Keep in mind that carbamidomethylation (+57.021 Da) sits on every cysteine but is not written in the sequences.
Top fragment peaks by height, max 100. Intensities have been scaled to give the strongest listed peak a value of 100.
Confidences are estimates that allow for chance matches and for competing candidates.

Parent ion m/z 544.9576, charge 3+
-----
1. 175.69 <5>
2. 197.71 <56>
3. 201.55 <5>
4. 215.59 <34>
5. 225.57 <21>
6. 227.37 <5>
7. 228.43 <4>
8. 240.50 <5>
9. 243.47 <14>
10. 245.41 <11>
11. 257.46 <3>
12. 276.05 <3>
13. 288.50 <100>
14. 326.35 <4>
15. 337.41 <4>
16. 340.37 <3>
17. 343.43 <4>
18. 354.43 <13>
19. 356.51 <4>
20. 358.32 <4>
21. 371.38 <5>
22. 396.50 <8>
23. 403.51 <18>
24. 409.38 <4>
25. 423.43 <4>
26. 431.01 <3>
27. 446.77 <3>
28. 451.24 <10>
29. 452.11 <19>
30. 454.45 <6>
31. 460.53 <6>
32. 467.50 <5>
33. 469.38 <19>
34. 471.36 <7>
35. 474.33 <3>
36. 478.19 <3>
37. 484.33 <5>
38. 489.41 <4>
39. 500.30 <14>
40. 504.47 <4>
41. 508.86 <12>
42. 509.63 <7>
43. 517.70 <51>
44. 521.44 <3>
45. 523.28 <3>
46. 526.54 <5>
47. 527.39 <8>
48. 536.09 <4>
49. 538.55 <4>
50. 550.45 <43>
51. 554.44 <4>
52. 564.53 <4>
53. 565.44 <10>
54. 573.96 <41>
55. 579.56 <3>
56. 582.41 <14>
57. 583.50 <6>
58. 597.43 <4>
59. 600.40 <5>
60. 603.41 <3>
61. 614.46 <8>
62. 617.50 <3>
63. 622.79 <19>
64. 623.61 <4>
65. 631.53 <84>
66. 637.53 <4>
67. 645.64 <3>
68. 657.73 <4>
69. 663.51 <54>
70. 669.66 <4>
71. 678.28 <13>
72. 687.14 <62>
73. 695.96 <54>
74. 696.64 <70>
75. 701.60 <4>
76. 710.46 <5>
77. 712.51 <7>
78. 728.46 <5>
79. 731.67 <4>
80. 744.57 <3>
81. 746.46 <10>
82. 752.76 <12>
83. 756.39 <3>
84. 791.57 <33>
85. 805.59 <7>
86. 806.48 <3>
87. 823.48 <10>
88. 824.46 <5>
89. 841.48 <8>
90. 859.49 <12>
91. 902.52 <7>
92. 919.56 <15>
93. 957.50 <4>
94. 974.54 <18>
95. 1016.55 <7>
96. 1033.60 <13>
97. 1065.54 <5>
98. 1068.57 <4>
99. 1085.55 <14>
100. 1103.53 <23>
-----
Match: ELEDLNQKLFDLR, probability 0.50 / EIEDLNQKIFDLR, probability 0.50
The I/L forms fit the peaks equally well.
Precursor neutral mass: 1631.851 Da
Assigned peaks (first sequence):
243.47  b2
288.50  y2
354.43  b3-H2O
396.50  y6 2+
403.51  y3
460.53  y7 2+
469.38  b4-H2O
517.70  y8 2+
550.45  y4
573.96  y9 2+
582.41  b5-H2O
583.50  b5-H2O isotope
600.40  b5
631.53  y10 2+
663.51  y5
687.14  y11-H2O 2+
695.96  y11 2+
752.76  y12 2+
791.57  y6
919.56  y7
1033.60  y8

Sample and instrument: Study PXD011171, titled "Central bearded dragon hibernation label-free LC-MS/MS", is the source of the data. Sample origin: Pogona vitticeps. Proteolysis was carried out with trypsin. Instrument used: Orbitrap Fusion Lumos. Low-resolution MS/MS; allow 0.5 m/z on fragment masses.